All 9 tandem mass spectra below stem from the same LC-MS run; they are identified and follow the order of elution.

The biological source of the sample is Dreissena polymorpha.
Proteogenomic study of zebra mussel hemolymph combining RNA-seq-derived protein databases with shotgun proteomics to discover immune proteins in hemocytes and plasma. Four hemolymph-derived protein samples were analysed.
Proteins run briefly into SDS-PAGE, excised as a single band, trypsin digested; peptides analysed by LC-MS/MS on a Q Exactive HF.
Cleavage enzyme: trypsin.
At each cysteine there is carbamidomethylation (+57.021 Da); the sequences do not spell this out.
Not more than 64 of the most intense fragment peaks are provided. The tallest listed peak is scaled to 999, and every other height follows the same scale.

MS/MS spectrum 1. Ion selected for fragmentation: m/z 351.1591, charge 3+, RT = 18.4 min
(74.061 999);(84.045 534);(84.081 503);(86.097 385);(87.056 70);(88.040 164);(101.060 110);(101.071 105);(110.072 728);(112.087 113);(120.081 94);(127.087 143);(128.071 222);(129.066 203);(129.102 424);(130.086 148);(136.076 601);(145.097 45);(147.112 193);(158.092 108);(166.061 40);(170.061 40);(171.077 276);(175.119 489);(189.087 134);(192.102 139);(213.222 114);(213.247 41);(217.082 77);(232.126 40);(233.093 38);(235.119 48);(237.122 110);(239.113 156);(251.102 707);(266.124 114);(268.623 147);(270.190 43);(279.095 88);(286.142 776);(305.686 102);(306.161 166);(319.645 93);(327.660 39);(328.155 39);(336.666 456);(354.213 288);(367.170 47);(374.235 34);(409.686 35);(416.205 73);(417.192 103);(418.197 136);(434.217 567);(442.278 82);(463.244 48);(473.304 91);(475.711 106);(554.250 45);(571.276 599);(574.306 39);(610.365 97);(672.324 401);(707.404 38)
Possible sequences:
1. TDYTHQMR: 99%
Monoisotopic mass: 1050.4553 Da | Mass error: +0.2 ppm | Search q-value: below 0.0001 | Neutral mass: 1050.455 Da
Ions assigned:
| m/z | ion |
|---|---|
| 74.06 | a1 |
| 84.05 | imm. Q-17 |
| 88.04 | imm. D |
| 101.07 | imm. Q |
| 110.07 | imm. H |
| 112.09 | imm. R-17 |
| 136.08 | imm. Y |
| 158.09 | y1-17 |
| 175.12 | y1 |
| 189.09 | a2 |
| 217.08 | b2 |
| 239.11 | int(TH) |
| 251.10 | int(DY-28) |
| 266.12 | int(HQ) |
| 279.10 | int(DY) |
| 286.14 | y4^2+ |
| 306.16 | y2 |
| 327.66 | y5-18^2+ |
| 328.16 | y5-17^2+ |
| 336.67 | y5^2+ |
| 367.17 | int(THQ) |
| 409.69 | y6-17^2+ |
| 416.21 | y3-18 |
| 417.19 | y3-17 |
| 418.20 | y6^2+ |
| 434.22 | y3 |
| 475.71 | y7^2+ |
| 554.25 | y4-17 |
| 571.28 | y4 |
| 672.32 | y5 |

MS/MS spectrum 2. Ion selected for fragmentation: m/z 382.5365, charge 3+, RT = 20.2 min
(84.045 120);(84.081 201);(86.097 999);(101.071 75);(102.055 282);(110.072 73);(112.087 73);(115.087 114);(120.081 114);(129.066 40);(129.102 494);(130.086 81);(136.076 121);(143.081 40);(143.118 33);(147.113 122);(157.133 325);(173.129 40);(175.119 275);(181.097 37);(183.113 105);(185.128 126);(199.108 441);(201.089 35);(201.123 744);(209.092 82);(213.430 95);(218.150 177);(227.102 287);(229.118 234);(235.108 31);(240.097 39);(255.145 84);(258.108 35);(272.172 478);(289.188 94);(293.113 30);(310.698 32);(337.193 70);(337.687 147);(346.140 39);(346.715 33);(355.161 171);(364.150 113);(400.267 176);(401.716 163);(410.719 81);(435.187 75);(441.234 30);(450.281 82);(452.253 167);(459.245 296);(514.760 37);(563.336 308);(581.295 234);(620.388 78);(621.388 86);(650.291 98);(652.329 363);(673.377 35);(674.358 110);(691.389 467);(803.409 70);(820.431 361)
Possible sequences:
1. VEPEQYKPR: 99%
Monoisotopic mass: 1144.5877 Da | Mass error: -0.0 ppm | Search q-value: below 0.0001 | Neutral mass: 1144.588 Da
Ions assigned:
| m/z | ion |
|---|---|
| 84.05 | imm. E-18 |
| 84.08 | imm. K-17 |
| 101.07 | imm. Q |
| 102.06 | imm. E |
| 112.09 | imm. R-17 |
| 136.08 | imm. Y |
| 175.12 | y1 |
| 201.12 | a2 |
| 229.12 | b2 |
| 255.15 | y2-17 |
| 272.17 | y2 |
| 337.69 | y5-17^2+ |
| 355.16 | int(PEQ) |
| 400.27 | y3 |
| 401.72 | y6-18^2+ |
| 410.72 | y6^2+ |
| 459.25 | y7^2+ |
| 514.76 | y8-18^2+ |
| 674.36 | y5-17 |
| 691.39 | y5 |
| 803.41 | y6-17 |
| 820.43 | y6 |

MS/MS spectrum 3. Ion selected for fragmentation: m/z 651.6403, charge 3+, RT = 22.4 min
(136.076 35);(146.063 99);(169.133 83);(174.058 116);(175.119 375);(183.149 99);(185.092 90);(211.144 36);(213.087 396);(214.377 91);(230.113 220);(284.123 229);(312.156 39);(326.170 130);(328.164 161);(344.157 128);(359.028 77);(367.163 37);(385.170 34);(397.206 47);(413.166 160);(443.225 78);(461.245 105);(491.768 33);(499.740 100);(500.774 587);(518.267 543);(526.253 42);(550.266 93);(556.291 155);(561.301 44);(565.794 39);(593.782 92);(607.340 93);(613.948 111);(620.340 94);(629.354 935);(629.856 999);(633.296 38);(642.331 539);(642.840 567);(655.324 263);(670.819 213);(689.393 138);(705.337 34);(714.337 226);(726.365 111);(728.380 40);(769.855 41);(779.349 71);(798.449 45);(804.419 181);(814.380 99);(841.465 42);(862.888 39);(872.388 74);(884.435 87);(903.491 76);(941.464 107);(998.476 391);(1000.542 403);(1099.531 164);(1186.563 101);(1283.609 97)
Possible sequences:
1. LPDAESGPSTGGGTAHGGGTAR: 99%
Monoisotopic mass: 1951.8984 Da | Mass error: +0.3 ppm | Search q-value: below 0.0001 | Neutral mass: 1951.899 Da
Ions assigned:
| m/z | ion |
|---|---|
| 175.12 | y1 |
| 183.15 | a2 |
| 211.14 | b2 |
| 230.11 | int(GTA) |
| 284.12 | int(PDA) |
| 326.17 | b3 |
| 328.16 | y7^2+ |
| 397.21 | b4 |
| 413.17 | int(PDAE) |
| 461.25 | y5 |
| 499.74 | y12^2+ |
| 518.27 | y6 |
| 526.25 | b5 |
| 550.27 | y13^2+ |
| 593.78 | y14^2+ |
| 613.95 | y21^3+ |
| 633.30 | y15-18^2+ |
| 655.32 | y7 |
| 670.82 | y16^2+ |
| 705.34 | y17-18^2+ |
| 714.34 | y17^2+ |
| 726.37 | y8 |
| 769.86 | y18-18^2+ |
| 814.38 | y19^2+ |
| 862.89 | y20-18^2+ |
| 884.44 | y10 |
| 941.46 | y11 |
| 998.48 | y12 |
| 1099.53 | y13 |
| 1186.56 | y14 |
| 1283.61 | y15 |

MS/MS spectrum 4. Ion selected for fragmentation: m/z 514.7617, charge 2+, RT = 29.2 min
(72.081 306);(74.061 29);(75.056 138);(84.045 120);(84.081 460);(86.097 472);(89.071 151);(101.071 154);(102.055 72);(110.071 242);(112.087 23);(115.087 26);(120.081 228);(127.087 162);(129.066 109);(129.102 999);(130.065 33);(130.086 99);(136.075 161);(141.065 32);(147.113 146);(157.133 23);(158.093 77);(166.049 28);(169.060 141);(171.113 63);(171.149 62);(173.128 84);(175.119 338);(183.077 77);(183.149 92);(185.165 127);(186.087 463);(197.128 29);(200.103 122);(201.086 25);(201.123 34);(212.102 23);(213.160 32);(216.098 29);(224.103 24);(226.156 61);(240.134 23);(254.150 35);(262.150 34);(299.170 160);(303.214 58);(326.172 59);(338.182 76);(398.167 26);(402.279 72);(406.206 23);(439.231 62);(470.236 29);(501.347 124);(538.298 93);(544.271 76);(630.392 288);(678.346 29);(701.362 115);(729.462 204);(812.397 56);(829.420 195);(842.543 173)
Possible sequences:
1. AQQYVTYR: 99%
Monoisotopic mass: 1027.5087 Da | Mass error: +0.1 ppm | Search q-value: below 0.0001 | Neutral mass: 1027.509 Da
Ions assigned:
| m/z | ion |
|---|---|
| 72.08 | imm. V |
| 74.06 | imm. T |
| 84.05 | imm. Q-17 |
| 101.07 | imm. Q |
| 112.09 | imm. R-17 |
| 136.08 | imm. Y |
| 158.09 | y1-17 |
| 175.12 | y1 |
| 183.08 | b2-17 |
| 200.10 | b2 |
| 338.18 | y2 |
| 406.21 | y6-18^2+ |
| 439.23 | y3 |
| 470.24 | y7-18^2+ |
| 538.30 | y4 |
| 701.36 | y5 |
| 812.40 | y6-17 |
| 829.42 | y6 |
Looks chimeric with: GQLVEVVKR, charge 2, m/z 514.32; its peaks: b2 186.09, b3 299.17, y2 303.21, y3 402.28, y4 501.35, y5 630.39, y6 729.46, y7 842.54

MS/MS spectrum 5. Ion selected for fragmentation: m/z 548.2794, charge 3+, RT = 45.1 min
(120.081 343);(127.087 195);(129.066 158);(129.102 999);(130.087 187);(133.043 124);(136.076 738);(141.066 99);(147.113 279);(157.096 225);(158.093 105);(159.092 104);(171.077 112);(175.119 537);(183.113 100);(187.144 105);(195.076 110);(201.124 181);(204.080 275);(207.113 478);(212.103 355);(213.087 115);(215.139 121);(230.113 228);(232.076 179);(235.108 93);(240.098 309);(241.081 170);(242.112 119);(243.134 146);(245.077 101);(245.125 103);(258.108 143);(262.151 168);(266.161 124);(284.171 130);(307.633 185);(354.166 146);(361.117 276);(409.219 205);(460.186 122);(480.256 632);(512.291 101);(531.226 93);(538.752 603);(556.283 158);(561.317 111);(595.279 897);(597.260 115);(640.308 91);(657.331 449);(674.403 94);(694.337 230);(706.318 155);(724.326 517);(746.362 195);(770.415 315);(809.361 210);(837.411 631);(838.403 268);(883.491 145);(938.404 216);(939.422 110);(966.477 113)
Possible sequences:
1. CAEVATQLLTSANHK: 99%
Monoisotopic mass: 1641.8145 Da | Mass error: +1.2 ppm | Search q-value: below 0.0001 | Neutral mass: 1641.816 Da
Ions assigned:
| m/z | ion |
|---|---|
| 129.10 | y1-18 |
| 130.09 | y1-17 |
| 133.04 | a1 |
| 147.11 | y1 |
| 204.08 | a2 |
| 232.08 | b2 |
| 266.16 | y2-18 |
| 284.17 | y2 |
| 361.12 | b3 |
| 460.19 | b4 |
| 531.23 | b5 |
| 556.28 | y5 |
| 640.31 | y6-17 |
| 657.33 | y6 |
| 770.42 | y7 |
| 883.49 | y8 |

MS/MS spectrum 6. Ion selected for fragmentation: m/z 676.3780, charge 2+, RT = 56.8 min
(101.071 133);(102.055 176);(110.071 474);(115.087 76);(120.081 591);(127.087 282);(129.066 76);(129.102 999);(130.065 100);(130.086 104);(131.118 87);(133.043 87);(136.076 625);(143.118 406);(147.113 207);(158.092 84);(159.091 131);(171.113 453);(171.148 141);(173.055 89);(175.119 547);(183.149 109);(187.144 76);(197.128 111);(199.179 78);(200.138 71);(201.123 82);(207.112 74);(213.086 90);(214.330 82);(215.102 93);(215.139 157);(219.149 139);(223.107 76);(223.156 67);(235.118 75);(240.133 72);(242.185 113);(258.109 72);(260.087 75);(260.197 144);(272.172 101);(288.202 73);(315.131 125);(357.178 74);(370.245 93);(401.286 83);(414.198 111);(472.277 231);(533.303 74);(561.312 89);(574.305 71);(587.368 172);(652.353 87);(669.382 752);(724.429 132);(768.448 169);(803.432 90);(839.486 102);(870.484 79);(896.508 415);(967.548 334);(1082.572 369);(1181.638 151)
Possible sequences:
1. AVVDAGAVPHFLR: 99%
Monoisotopic mass: 1350.7408 Da | Mass error: +0.5 ppm | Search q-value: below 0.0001 | Neutral mass: 1350.741 Da
Ions assigned:
| m/z | ion |
|---|---|
| 101.07 | int(AG-28) |
| 110.07 | imm. H |
| 120.08 | imm. F |
| 129.07 | int(AG) |
| 143.12 | a2 |
| 158.09 | y1-17 |
| 171.11 | b2 |
| 175.12 | y1 |
| 197.13 | int(VP) |
| 215.10 | int(VD) |
| 235.12 | int(PH) |
| 242.19 | a3 |
| 288.20 | y2 |
| 315.13 | int(DAGA) |
| 652.35 | y5-17 |
| 669.38 | y5 |
| 768.45 | y6 |
| 839.49 | y7 |
| 896.51 | y8 |
| 967.55 | y9 |
| 1082.57 | y10 |
| 1181.64 | y11 |

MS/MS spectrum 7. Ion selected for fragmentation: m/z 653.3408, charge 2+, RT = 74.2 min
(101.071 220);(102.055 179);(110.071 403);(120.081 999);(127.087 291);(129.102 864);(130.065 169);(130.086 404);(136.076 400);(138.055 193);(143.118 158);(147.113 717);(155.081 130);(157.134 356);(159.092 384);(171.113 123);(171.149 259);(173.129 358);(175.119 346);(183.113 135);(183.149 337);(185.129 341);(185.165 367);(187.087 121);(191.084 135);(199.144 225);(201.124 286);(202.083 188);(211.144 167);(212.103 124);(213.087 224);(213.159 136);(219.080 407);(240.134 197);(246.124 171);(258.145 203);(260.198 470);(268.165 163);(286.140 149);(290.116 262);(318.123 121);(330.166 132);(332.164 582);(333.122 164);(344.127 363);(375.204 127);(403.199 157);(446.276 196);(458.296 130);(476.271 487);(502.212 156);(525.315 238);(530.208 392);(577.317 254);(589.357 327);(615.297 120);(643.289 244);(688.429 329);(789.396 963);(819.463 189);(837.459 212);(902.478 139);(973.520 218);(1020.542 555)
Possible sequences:
1. DGISNMVISEIK: 99%
Monoisotopic mass: 1304.6646 Da | Mass error: +1.9 ppm | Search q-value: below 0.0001 | Neutral mass: 1304.667 Da
Ions assigned:
| m/z | ion |
|---|---|
| 102.06 | imm. E |
| 129.10 | y1-18 |
| 130.09 | y1-17 |
| 147.11 | y1 |
| 258.15 | a3 |
| 260.20 | y2 |
| 286.14 | b3 |
| 330.17 | int(ISE) |
| 333.12 | int(SNM) |
| 476.27 | y4 |
| 589.36 | y5 |
| 688.43 | y6 |
| 819.46 | y7 |
| 1020.54 | y9 |

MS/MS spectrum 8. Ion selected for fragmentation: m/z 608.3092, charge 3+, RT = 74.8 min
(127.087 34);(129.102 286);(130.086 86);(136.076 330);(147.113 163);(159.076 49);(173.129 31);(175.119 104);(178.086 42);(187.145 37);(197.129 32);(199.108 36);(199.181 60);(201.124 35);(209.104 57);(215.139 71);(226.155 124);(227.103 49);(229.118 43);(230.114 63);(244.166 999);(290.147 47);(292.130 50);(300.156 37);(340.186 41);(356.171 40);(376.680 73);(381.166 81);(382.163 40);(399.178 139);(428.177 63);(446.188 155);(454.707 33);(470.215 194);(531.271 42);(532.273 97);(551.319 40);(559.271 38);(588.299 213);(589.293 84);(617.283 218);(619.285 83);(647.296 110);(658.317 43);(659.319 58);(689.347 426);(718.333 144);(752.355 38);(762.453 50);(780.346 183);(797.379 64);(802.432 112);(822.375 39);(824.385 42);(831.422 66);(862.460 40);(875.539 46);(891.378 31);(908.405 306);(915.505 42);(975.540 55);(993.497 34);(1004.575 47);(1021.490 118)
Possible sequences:
1. NFHAFYQLITGATDPK: 99%
Monoisotopic mass: 1821.9050 Da | Mass error: +0.4 ppm | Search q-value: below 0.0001 | Neutral mass: 1821.906 Da
Ions assigned:
| m/z | ion |
|---|---|
| 129.10 | y1-18 |
| 130.09 | y1-17 |
| 136.08 | imm. Y |
| 147.11 | y1 |
| 159.08 | int(TG) |
| 187.15 | int(IT-28) |
| 197.13 | int(IT-18) |
| 209.10 | int(HA) |
| 215.14 | int(IT) |
| 226.16 | y2-18 |
| 230.11 | int(TGA) |
| 244.17 | y2 |
| 292.13 | int(YQ) |
| 356.17 | int(FHA) |
| 381.17 | b3-18 |
| 382.16 | b6-17^2+ |
| 399.18 | b3 |
| 446.19 | b7-17^2+ |
| 454.71 | b7^2+ |
| 470.22 | b4 |
| 559.27 | b9-17^2+ |
| 588.30 | y6 |
| 617.28 | b5 |
| 689.35 | y7 |
| 752.36 | a6 |
| 780.35 | b6 |
| 802.43 | y8 |
| 891.38 | b7-17 |
| 908.41 | b7 |
| 993.50 | a8 |
| 1021.49 | b8 |

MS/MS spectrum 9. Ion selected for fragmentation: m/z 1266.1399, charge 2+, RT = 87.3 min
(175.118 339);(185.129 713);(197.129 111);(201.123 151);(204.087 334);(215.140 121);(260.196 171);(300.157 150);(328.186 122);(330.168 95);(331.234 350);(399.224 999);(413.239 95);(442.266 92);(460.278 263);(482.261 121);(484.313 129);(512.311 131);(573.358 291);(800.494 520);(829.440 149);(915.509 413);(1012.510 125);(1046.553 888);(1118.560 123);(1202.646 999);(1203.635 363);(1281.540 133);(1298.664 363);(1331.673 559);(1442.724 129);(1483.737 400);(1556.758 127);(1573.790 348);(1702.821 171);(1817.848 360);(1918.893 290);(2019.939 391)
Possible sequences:
1. AIVDITTDENQEGVMDNLLEALK: 90%
Monoisotopic mass: 2530.2472 Da | Mass error: +7.1 ppm | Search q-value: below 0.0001 | Neutral mass: 2530.265 Da
Ions assigned:
| m/z | ion |
|---|---|
| 185.13 | b2 |
| 197.13 | int(IT-18) |
| 215.14 | int(IT) |
| 260.20 | y2 |
| 328.19 | int(IVD) |
| 330.17 | int(DIT) |
| 331.23 | y3 |
| 399.22 | b4 |
| 442.27 | y4-18 |
| 460.28 | y4 |
| 484.31 | a5 |
| 512.31 | b5 |
| 573.36 | y5 |
| 800.49 | y7 |
| 829.44 | b8 |
| 915.51 | y8 |
| 1046.55 | y9 |
| 1202.65 | y11 |
| 1331.67 | y12 |
| 1442.72 | y13-17 |
| 1556.76 | y14-17 |
| 1573.79 | y14 |
| 1702.82 | y15 |
| 1817.85 | y16 |
| 1918.89 | y17 |
| 2019.94 | y18 |